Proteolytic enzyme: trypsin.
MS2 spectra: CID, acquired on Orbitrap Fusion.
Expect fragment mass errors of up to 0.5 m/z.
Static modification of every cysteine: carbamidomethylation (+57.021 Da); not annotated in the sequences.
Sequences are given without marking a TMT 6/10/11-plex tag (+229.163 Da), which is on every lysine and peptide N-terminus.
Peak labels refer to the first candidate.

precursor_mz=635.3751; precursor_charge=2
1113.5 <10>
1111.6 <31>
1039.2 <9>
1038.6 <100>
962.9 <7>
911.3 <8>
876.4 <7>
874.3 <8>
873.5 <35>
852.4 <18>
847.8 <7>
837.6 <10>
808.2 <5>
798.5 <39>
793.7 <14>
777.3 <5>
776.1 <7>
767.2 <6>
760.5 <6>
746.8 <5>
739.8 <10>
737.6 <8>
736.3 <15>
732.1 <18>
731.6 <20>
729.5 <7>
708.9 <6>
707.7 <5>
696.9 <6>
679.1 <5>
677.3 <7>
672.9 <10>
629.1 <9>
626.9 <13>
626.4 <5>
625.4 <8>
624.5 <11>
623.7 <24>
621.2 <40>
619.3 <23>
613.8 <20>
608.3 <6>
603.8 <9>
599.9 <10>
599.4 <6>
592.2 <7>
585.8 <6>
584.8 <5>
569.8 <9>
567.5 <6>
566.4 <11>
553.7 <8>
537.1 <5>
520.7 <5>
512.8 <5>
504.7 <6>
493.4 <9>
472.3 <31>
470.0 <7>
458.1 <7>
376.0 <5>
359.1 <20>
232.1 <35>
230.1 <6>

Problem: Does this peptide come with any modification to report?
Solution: The answer is no.

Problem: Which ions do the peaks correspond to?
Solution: 1038.6 -> b8, 798.5 -> y8, 232.1 -> y2, 472.3 -> b2, 359.1 -> b1, 852.4 -> b6, 911.3 -> y9, 608.3 -> b4-H2O

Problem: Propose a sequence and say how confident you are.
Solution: ELPGLIADGR
Estimated confidence: firm

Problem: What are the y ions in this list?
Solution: y2, y8 and y9.

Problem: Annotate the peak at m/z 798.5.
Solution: Peak m/z 798.5 -> y8: the last 8 residues (PGLIADGR), charge 1+.

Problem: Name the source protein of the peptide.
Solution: Cytidylate kinase (cmk, P0A6I2), residues 122 to 131.

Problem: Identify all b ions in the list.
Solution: b1, b2, b6 and b8.